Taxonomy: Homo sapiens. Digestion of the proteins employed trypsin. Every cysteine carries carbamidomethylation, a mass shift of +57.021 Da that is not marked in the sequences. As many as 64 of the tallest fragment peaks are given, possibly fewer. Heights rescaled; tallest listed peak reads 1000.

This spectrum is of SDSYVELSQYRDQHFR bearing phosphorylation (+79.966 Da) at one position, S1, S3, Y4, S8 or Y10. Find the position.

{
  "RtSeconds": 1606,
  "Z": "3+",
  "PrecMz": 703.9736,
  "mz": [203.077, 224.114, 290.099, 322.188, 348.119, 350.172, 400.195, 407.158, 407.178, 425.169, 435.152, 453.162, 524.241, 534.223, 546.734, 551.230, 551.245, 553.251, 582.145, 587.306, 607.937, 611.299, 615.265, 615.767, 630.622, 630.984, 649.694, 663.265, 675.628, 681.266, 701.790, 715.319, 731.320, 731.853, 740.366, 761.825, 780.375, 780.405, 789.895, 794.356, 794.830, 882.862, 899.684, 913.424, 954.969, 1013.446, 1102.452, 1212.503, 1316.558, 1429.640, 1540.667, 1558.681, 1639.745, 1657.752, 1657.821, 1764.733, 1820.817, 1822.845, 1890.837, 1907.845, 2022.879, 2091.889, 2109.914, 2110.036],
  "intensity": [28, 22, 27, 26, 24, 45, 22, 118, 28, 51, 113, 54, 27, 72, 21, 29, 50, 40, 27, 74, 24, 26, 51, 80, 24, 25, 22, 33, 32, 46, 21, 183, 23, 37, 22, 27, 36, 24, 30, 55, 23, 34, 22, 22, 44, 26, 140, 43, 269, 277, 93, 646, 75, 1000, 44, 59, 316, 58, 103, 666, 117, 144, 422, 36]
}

The answer is Y10, corresponding to SDSYVELSQY[Phospho]RDQHFR. The modification must be on Y10, not on S8, to fit y7++ at 551.230 and y8++ at 615.265. Looking at y10 at 1429.640, y11 at 1558.681 and y12 at 1657.752, the match is with Y10, not with Y4. Y10, not S3, is consistent with y11 at 1558.681, y12 at 1657.752 and y13 at 1820.817.

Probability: 99%
Fragment assignments: 290.099 [b3] | 322.188 [y2] | 350.172 [internal-SYV] | 400.195 [internal-RDQ] | 425.169 [a4] | 435.152 [b4-H2O] | 453.162 [b4] | 534.223 [b5-H2O] | 551.230 [y7++] | 587.306 [y4] | 615.265 [y8++] | 663.265 [b6-H2O] | 681.266 [b6] | 715.319 [y10++] | 794.356 [b7] | 1212.503 [y8-NH3] | 1316.558 [y9] | 1429.640 [y10] | 1540.667 [y11-H2O] | 1558.681 [y11] | 1639.745 [y12-H2O] | 1657.752 [y12] | 1820.817 [y13] | 1890.837 [y14-NH3] | 1907.845 [y14] | 2022.879 [y15] | 2109.914 [precursor]